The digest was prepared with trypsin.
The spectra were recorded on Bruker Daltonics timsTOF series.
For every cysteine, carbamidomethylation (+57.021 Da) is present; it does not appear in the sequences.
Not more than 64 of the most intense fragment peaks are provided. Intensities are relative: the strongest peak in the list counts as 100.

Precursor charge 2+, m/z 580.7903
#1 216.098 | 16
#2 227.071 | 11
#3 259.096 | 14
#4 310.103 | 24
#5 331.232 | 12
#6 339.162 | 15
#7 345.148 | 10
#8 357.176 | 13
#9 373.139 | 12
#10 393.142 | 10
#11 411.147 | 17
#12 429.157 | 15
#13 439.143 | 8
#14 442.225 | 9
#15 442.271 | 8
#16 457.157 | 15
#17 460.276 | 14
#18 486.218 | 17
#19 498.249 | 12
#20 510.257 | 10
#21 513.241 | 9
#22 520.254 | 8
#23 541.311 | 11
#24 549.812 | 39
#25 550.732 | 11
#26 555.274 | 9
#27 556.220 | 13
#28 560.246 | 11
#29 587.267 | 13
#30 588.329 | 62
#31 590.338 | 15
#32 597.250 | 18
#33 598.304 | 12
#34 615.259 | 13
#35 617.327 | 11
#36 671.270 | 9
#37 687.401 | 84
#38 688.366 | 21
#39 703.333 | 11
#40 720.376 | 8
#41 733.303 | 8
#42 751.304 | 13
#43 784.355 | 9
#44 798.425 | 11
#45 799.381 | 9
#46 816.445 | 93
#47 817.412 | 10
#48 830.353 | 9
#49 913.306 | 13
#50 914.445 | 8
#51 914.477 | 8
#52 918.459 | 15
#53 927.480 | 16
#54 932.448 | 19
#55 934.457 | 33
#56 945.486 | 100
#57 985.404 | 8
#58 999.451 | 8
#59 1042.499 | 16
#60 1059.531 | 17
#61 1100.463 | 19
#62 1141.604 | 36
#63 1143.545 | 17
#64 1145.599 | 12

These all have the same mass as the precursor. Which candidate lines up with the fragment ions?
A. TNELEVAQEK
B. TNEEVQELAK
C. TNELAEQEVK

Answer B: TNEEVQELAK. Match counts for b and y ions: 5 for A, 9 for B and 4 for C.

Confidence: secure
What each peak is: [(331.232, "y3"), (460.276, "y4"), (588.329, "y5"), (687.401, "y6"), (816.445, "y7"), (945.486, "y8"), (1059.531, "y9"), (216.098, "b2"), (830.353, "b7"), (927.480, "y8-H2O"), (1042.499, "y9-NH3"), (457.157, "b4-NH3"), (556.220, "b5-NH3"), (357.176, "int(EVQ)"), (486.218, "int(EEVQ)")]